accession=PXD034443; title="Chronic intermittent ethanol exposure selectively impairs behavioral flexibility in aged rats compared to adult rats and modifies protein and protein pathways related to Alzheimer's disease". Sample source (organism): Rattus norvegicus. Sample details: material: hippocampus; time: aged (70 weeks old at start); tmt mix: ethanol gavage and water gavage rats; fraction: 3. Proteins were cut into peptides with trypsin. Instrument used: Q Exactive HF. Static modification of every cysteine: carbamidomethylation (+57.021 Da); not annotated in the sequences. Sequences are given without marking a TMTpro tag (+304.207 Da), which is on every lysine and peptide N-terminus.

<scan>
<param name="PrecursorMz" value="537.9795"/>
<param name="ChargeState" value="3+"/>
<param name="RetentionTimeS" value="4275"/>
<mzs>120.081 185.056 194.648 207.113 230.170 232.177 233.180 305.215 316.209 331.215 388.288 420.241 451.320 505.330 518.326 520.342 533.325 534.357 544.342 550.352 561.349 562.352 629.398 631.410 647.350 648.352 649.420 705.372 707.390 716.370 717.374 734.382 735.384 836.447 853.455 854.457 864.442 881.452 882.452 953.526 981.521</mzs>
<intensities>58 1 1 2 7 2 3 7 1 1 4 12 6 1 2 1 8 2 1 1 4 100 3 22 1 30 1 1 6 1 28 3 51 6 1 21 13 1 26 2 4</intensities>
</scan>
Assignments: 120.081 imm(F); 735.384 b4; 648.352 b3; 717.374 b4-H2O; 882.452 b5; 631.410 y3; 854.457 a5; 864.442 b5-H2O; 420.241 b1; 533.325 b2; 305.215 intact tag; 707.390 a4; 451.320 y1; 981.521 b6; 534.357 y2; 953.526 a6; 316.209 y3++; 505.330 a2
Suggested sequence: DIDSFVPT(-h2o)K, probable, 90%
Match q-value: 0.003
Protein: Dihydrolipoyllysine-residue acetyltransferase component of pyruvate dehydrogenase complex, mitochondrial (Dlat, P08461)
Species: Rattus norvegicus
Neutral mass: 1610.917 Da
Order taken from the database: none